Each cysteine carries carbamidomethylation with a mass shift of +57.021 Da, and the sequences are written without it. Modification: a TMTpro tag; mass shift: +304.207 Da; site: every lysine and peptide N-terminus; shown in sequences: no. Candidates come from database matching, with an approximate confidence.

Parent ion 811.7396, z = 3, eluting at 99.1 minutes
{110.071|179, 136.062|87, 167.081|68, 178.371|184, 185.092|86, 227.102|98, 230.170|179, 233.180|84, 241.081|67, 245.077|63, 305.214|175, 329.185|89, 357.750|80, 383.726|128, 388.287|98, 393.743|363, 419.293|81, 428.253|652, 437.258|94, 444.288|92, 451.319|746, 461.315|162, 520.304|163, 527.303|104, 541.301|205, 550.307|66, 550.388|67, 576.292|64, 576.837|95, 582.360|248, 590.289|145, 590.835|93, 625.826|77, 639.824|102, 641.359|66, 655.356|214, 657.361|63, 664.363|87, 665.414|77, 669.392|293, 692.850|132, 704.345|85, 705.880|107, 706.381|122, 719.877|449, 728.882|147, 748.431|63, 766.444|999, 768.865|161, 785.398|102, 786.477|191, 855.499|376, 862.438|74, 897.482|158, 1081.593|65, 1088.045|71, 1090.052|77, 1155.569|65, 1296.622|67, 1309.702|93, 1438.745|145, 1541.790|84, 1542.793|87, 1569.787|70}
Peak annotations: 451.319 y1 +K; 582.360 y2 +M; 669.392 y3 +S; 766.444 y4 +P; 383.726 y4++; 897.482 y5 +M; 1155.569 y7 +EE; 461.315 b1 +R; 786.477 b4 +PLD; 393.743 b4++; 590.289 b7++ +S[+79.9663]PE; 639.824 b8++ +V; 704.345 b9++ +E; 768.865 b10++ +E; 748.431 y4-H2O; 855.499 b5-H3PO4; 428.253 b5-H3PO4++; 1081.593 b7-H3PO4; 541.301 b7-H3PO4++; 590.835 b8-H3PO4++; 1309.702 b9-H3PO4; 655.356 b9-H3PO4++; 1438.745 b10-H3PO4; 719.877 b10-H3PO4++; 1569.787 b11-H3PO4; 785.398 b11-H3PO4++; 167.081 internal PS-H2O; 185.092 internal PS; 227.102 internal PE; 305.214 tag ion
Possible identities:
* RPLDS[+79.9663]PEVEEMPSMK - 99%
Modified residues: phosphorylation on S5
Chemical formula: C89[13C]14H172N21[15N]4O35PS2
Error: -0.3 ppm
Explained intensity: 68%
Protein match: Transcription initiation factor TFIID subunit 3 (Taf3, Q5HZG4)
Protein positions: 179-193
Species: Mus musculus
Precursor neutral mass: 2432.197 Da
Residues whose order the peaks leave open: P2-D4, S5-E7

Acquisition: Source organism: Mus musculus. The proteins were cleaved with trypsin. Instrument: Orbitrap Fusion Lumos, HCD.